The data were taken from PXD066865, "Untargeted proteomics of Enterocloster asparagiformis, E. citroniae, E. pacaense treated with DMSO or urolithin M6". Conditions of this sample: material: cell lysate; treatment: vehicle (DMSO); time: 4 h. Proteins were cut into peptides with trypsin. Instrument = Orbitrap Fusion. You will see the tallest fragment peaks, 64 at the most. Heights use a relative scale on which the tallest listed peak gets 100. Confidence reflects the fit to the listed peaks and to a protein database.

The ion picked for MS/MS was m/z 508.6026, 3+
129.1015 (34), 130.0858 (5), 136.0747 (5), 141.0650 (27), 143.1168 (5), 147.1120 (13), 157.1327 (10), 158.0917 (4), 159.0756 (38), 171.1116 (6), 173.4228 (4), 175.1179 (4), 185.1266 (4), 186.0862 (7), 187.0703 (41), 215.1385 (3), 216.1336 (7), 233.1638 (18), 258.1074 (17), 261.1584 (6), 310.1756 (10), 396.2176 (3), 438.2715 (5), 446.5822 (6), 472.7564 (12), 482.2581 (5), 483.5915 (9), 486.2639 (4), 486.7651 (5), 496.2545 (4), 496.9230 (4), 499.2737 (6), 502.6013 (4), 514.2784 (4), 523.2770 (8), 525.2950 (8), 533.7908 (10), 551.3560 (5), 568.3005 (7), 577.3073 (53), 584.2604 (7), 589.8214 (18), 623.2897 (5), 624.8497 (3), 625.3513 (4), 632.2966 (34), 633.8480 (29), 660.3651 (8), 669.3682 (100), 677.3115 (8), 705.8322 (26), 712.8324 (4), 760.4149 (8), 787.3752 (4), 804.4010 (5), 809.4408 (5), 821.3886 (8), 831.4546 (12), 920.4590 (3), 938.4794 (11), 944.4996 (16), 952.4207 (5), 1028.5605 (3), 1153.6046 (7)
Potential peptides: {"GEAISKEEELKYK": "almost certain"}
Formula: C67H110N16O24 | Mass error: -1.3 ppm | Explained intensity: 58% | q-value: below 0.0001 | From protein: Uronate isomerase (uxaC, C0D8N1) | Location: 263-275 | Measured neutral mass: 1522.786 Da | Order not shown by the fragments: G1-E2
Peaks accounted for: 147.1120 (y1), 310.1756 (y2), 438.2715 (y3), 551.3560 (y4), 809.4408 (y6), 938.4794 (y7), 533.7908 (y8^2+), 1153.6046 (y9), 577.3073 (y9^2+), 633.8480 (y10^2+), 669.3682 (y11^2+), 446.5822 (y11^3+), 187.0703 (b2), 258.1074 (b3), 129.1015 (y1-H2O), 130.0858 (y1-NH3), 396.2176 (y6-H2O^2+), 624.8497 (y10-H2O^2+), 660.3651 (y11-H2O^2+), 568.3005 (b6-H2O), 159.0756 (a2), 502.6013 (prec-H2O^3+), 157.1327 (int AI-CO), 185.1266 (int AI), 216.1336 (int SK), 136.0747 (Imm-Y), 625.3513 (y10-H2O^2+ M+1)